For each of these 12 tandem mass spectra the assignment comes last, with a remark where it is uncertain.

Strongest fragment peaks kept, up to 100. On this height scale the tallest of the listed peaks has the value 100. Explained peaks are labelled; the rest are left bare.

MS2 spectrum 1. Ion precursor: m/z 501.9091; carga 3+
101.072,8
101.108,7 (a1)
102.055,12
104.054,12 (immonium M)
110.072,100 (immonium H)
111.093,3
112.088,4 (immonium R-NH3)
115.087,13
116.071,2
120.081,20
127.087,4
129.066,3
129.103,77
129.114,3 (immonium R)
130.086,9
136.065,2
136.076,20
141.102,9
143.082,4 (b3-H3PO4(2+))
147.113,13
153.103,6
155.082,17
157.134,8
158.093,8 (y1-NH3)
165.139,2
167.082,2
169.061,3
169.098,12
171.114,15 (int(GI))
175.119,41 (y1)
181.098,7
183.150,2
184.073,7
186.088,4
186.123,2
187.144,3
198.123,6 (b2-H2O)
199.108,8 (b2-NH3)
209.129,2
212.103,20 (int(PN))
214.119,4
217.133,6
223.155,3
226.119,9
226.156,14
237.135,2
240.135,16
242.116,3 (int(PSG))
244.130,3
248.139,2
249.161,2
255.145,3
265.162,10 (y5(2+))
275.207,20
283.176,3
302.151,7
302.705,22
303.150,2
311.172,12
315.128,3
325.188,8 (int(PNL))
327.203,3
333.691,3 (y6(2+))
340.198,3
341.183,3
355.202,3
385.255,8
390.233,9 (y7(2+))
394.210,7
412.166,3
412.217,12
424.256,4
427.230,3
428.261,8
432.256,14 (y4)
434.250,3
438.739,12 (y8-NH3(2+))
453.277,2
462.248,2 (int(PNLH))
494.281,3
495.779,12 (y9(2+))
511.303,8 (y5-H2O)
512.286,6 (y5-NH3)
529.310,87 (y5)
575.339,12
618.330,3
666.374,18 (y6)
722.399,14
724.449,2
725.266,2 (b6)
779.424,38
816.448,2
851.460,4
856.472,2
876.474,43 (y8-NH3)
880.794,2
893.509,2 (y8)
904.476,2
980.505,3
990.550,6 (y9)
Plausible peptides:
1. KSS[+79.9663]MPNLHPSGIR	60%
2. KS[+79.9663]SMPNLHPSGIR	40%
The site of the modification is ambiguous.

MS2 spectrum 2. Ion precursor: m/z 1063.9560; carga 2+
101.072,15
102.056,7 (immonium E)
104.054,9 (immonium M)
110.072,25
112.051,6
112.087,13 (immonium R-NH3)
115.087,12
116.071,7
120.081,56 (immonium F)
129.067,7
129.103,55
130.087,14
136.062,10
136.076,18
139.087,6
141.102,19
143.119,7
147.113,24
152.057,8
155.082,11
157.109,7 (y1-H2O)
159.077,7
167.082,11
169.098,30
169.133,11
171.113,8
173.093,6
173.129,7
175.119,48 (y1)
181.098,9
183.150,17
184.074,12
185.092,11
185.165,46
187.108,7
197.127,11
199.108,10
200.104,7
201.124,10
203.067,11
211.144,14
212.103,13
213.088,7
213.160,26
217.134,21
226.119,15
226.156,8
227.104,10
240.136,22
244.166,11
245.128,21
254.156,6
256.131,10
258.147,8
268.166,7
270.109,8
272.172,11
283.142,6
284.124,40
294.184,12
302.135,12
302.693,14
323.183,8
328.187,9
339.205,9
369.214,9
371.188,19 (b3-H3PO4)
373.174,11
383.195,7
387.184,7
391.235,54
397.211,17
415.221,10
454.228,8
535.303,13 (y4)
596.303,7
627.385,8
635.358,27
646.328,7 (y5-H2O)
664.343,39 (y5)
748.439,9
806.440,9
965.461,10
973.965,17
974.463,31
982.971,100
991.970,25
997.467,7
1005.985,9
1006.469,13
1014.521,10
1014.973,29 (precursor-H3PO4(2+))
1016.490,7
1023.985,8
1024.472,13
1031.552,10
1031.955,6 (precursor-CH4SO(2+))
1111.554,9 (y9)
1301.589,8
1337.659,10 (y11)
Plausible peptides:
1. RMT[+79.9663]M[+15.9949]SSPEGFKDENVFR	40%
2. RMTM[+15.9949]SS[+79.9663]PEGFKDENVFR	20%
3. RMTM[+15.9949]S[+79.9663]SPEGFKDENVFR	20%
4. RM[+15.9949]T[+79.9663]MSSPEGFKDENVFR	10%
The site of the modification is ambiguous.

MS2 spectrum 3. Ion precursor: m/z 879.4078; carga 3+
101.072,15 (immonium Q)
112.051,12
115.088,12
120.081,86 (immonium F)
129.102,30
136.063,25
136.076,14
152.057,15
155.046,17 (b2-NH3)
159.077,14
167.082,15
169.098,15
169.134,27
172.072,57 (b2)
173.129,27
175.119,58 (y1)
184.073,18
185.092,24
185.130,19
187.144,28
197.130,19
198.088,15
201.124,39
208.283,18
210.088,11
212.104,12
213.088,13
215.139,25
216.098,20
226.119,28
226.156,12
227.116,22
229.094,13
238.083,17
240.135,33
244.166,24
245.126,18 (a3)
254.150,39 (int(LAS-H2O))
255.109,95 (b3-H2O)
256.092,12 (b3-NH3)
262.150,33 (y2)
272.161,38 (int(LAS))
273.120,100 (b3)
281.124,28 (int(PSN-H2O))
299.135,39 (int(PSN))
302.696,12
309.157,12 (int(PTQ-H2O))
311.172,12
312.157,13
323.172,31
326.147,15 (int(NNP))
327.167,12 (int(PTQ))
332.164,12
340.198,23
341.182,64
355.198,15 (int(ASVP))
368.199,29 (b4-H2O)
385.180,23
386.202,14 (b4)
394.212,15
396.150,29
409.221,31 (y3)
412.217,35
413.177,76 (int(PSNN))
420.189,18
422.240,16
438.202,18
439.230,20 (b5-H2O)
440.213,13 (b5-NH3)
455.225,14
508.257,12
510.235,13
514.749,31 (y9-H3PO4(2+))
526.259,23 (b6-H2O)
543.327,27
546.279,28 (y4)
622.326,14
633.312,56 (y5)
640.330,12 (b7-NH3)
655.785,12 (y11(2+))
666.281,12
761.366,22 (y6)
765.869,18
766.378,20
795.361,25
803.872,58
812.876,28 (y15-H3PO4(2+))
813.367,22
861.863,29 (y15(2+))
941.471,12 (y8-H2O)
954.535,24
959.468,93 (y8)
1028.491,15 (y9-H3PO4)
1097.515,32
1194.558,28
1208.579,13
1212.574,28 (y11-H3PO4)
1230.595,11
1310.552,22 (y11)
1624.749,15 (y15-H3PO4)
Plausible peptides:
1. GNTLASIASVPSNNPSS[+79.9663]PTQSHFSR	98%
Mods: phosphorylation on S17
Elemental formula: C107H171N34O42P
Precursor mass error: -0.5 ppm
Intensity explained: 50%

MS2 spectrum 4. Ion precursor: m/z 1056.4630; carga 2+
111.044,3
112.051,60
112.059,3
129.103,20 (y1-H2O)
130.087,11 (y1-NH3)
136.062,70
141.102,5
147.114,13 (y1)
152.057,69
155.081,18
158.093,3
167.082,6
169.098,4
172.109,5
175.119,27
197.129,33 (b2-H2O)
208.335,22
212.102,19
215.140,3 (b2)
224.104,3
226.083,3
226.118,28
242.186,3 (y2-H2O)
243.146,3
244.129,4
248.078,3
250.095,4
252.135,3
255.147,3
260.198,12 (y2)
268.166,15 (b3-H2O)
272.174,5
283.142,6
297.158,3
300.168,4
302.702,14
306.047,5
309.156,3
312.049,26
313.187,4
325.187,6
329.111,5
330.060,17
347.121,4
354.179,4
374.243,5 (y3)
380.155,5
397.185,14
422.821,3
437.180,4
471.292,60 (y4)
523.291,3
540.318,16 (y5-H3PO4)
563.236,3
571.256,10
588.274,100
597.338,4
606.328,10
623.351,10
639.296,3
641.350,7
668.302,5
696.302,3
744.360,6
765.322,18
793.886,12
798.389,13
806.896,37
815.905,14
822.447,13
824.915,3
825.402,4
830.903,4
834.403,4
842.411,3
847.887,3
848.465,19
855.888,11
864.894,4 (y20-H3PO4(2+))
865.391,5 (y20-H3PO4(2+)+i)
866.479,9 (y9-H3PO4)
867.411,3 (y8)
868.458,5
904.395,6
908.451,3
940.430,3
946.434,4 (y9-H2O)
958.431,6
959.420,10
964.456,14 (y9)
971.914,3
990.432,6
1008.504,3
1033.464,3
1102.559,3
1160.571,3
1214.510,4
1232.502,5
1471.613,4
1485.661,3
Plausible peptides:
1. LTAPGAGNGGGGAS[+79.9663]PGATS[+79.9663]PNLK	90%
2. LT[+79.9663]APGAGNGGGGASPGATS[+79.9663]PNLK	5%
The site of the modification is ambiguous.
Mods: phosphorylation on S14 and phosphorylation on S19
Elemental formula: C81H136N26O36P2
Precursor mass error: +1.4 ppm
Intensity explained: 21%

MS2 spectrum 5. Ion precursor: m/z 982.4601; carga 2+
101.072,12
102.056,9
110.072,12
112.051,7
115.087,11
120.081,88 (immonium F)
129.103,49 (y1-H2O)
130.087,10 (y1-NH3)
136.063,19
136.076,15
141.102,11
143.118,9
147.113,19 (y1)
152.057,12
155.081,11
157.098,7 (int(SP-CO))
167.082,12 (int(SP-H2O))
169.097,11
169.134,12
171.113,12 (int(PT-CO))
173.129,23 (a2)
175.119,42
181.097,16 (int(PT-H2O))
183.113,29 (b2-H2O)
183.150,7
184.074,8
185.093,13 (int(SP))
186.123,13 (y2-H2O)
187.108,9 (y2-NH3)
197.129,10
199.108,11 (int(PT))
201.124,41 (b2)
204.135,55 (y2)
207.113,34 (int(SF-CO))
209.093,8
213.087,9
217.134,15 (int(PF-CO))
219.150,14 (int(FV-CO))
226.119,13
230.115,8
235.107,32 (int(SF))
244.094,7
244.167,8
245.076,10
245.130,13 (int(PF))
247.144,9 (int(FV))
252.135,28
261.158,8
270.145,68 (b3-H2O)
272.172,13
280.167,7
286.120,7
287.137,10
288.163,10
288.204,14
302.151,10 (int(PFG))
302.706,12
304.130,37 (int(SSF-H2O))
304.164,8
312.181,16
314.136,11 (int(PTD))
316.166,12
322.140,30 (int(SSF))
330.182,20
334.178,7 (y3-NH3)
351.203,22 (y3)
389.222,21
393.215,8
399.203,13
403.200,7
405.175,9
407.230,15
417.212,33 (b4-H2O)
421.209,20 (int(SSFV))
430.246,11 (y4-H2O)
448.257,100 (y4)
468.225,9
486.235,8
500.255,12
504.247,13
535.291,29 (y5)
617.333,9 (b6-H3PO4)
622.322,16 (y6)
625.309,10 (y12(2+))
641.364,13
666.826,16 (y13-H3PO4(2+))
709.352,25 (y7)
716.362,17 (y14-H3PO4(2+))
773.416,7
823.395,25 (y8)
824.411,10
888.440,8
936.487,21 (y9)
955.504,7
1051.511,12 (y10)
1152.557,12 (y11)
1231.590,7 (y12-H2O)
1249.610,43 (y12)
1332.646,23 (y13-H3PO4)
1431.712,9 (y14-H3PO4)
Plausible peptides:
1. ISSFVT[+79.9663]PTDLNSSSPFGK	99%
Mods: phosphorylation on T6
Elemental formula: C84H131N20O32P
Precursor mass error: +4.1 ppm
Intensity explained: 65%

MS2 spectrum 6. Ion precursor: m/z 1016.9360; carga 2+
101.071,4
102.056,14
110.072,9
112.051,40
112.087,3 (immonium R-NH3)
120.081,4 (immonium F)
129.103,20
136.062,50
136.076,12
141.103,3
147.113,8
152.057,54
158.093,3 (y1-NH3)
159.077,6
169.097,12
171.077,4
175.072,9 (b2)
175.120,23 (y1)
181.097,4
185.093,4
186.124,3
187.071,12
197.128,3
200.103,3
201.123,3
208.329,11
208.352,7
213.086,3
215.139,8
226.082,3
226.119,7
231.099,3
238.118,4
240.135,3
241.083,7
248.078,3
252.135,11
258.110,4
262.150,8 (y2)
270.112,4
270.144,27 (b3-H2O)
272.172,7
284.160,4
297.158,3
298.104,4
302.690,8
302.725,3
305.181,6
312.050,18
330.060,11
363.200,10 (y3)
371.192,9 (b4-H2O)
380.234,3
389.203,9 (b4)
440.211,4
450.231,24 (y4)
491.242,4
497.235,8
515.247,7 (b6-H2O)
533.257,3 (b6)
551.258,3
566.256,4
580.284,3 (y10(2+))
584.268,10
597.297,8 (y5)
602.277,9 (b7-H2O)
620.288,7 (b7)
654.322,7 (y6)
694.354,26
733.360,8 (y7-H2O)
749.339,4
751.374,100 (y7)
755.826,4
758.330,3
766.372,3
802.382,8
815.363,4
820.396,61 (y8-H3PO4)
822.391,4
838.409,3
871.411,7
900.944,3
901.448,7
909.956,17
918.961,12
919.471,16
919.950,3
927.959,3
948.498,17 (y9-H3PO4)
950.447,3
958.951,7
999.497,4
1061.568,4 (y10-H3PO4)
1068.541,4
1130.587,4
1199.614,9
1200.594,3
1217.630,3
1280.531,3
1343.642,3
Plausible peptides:
1. SSLTSGSSS[+79.9663]IKS[+79.9663]PGFSTSR	50%
2. SSLTSGSS[+79.9663]SIKS[+79.9663]PGFSTSR	40%
3. SSLTSGS[+79.9663]SSIKS[+79.9663]PGFSTSR	5%
The site of the modification is ambiguous.

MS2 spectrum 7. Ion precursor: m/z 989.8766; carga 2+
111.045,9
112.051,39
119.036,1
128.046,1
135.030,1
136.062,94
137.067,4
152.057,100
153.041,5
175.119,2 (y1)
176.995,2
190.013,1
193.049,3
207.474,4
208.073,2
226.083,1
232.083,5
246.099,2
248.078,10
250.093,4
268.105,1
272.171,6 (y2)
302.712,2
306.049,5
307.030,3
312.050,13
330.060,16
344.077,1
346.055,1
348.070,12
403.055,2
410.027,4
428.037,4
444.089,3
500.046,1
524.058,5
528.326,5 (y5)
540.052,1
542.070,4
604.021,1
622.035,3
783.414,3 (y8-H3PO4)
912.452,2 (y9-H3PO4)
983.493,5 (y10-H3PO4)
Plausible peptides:
1. AS[+79.9663]NDDESVAEAS[+79.9663]DAGKPR	75%
2. ASNDDES[+79.9663]VAEAS[+79.9663]DAGKPR	15%
The site of the modification is ambiguous.

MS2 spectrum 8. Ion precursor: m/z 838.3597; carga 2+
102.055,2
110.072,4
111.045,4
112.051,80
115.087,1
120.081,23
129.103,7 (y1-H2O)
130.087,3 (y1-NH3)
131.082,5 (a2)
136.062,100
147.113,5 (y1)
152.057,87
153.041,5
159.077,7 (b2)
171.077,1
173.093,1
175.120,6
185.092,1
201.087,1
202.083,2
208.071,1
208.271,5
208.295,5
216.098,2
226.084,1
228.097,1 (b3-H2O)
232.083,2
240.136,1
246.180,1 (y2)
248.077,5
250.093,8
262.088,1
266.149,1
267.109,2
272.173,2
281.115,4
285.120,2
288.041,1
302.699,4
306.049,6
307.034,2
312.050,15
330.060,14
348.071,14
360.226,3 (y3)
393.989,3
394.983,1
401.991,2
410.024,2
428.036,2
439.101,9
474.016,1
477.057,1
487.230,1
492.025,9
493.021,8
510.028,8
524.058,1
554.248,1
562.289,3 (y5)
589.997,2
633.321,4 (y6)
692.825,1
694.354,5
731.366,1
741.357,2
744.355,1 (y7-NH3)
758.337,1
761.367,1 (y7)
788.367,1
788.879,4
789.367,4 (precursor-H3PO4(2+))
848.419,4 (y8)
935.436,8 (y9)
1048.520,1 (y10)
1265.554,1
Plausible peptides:
1. SASNTS[+79.9663]LSSQASDNVK	45%
2. SASNT[+79.9663]SLSSQASDNVK	35%
3. SAS[+79.9663]NTSLSSQASDNVK	5%
The site of the modification is ambiguous.

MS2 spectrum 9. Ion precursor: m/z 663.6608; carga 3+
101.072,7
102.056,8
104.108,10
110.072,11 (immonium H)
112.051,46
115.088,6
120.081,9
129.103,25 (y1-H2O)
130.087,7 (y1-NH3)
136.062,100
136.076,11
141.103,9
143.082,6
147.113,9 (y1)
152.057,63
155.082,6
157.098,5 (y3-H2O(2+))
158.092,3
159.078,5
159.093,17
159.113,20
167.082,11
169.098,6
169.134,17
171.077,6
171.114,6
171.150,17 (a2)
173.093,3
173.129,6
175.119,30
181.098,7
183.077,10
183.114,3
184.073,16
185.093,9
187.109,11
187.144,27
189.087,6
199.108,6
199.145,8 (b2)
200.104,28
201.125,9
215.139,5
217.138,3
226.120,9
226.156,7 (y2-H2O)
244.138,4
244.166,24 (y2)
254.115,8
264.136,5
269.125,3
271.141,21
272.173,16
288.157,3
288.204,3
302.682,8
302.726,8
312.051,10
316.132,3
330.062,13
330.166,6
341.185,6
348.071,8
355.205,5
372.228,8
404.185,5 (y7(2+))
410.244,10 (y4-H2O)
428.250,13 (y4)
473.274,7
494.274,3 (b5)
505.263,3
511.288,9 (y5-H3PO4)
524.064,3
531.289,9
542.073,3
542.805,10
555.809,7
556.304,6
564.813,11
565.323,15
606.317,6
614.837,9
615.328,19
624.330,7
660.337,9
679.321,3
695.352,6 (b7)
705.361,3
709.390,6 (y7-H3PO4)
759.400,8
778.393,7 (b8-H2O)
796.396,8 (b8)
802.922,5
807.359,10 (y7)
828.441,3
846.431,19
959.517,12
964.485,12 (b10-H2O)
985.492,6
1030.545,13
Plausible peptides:
1. VVTGHSNTVSVTPTT[+79.9663]PSPK	65%
2. VVTGHSNTVS[+79.9663]VTPTTPSPK	15%
3. VVTGHSNTVSVTPT[+79.9663]TPSPK	5%
The site of the modification is ambiguous.

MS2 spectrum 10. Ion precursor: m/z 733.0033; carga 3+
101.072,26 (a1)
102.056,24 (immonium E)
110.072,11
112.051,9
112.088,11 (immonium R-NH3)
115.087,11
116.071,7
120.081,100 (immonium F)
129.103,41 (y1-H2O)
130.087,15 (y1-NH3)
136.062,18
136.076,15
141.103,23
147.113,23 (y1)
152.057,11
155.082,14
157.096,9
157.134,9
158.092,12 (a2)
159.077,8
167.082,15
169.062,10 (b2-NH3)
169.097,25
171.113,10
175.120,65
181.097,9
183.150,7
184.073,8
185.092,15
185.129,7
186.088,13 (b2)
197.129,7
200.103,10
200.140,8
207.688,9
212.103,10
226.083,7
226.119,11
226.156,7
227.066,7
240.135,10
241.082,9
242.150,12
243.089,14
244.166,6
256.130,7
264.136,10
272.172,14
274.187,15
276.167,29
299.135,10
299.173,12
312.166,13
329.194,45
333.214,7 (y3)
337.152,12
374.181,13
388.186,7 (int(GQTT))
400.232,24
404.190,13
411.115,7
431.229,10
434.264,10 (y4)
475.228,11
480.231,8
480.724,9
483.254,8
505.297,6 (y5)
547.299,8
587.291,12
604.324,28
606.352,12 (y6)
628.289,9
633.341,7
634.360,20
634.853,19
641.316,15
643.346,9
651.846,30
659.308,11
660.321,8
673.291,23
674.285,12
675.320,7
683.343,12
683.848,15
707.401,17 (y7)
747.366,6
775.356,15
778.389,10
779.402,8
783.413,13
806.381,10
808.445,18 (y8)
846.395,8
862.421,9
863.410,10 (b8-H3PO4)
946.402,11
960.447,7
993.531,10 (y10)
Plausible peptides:
1. QGSRFS[+79.9663]FANEGQTTTATSVK	60%
2. QGS[+79.9663]RFSFANEGQTTTATSVK	35%
The site of the modification is ambiguous.

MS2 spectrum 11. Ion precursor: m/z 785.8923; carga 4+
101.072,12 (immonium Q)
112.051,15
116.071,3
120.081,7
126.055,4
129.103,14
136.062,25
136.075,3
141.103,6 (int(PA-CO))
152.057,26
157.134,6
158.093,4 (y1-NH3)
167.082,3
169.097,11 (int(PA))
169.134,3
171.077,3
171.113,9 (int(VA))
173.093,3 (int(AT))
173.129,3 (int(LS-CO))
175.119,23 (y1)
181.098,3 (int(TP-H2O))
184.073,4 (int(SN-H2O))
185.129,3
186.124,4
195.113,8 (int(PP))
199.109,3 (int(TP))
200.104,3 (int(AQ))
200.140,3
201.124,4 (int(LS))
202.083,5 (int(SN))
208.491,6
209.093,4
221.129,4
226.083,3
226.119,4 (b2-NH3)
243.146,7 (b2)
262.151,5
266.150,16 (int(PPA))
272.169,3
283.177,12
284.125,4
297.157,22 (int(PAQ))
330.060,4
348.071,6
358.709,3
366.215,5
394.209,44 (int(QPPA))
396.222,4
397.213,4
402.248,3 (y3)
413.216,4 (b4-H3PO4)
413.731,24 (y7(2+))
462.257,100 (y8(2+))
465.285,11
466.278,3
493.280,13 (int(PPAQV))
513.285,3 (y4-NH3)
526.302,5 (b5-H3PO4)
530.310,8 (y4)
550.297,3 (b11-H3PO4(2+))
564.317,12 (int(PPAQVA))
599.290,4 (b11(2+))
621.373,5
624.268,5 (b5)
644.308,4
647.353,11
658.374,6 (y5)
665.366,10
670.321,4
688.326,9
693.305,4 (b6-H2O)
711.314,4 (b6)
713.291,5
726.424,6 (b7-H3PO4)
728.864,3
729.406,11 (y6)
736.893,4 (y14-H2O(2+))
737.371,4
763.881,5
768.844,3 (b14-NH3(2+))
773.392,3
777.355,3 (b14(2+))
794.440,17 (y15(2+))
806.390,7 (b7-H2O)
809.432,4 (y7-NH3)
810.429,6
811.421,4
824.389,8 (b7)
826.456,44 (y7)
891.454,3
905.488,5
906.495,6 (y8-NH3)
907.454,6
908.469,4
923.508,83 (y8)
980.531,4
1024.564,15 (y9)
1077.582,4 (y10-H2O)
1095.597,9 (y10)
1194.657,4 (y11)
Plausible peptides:
1. KNS[+79.9663]TLSITSNANNQPPAQVATPPAQQQVR	70%
2. KNST[+79.9663]LSITSNANNQPPAQVATPPAQQQVR	25%
The site of the modification is ambiguous.

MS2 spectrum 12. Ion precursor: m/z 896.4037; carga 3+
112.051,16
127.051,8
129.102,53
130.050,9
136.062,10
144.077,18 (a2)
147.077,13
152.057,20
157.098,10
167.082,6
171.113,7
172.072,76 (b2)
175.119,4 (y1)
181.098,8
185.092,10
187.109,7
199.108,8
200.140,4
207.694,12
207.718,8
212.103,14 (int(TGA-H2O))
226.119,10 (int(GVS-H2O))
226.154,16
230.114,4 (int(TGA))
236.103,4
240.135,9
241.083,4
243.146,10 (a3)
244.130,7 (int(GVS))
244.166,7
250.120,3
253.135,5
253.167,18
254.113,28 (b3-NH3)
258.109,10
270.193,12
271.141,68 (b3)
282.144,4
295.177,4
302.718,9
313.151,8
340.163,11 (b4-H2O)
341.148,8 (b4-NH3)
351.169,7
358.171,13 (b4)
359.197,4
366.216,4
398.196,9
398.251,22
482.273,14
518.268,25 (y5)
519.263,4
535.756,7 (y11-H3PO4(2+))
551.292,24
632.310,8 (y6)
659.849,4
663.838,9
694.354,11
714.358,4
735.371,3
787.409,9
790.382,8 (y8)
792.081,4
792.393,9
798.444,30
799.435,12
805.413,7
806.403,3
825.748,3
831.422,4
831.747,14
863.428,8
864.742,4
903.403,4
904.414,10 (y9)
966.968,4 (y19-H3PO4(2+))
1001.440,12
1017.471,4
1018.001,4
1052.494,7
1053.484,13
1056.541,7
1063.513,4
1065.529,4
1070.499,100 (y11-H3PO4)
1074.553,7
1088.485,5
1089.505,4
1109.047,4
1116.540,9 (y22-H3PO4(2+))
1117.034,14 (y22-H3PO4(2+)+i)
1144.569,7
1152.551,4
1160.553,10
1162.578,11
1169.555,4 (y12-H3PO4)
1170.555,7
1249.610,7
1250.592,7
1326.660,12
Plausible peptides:
1. NGVSPTTGANYTEKVPS[+79.9663]NGTNGAQSR	90%
Mods: phosphorylation on S17
Elemental formula: C106H172N35O45P
Precursor mass error: -3.4 ppm
Intensity explained: 40%

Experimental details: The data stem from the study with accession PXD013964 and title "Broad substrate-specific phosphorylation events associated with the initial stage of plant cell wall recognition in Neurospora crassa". The material is from Neurospora crassa. Protein digestion was performed with trypsin. Data were collected on Q Exactive.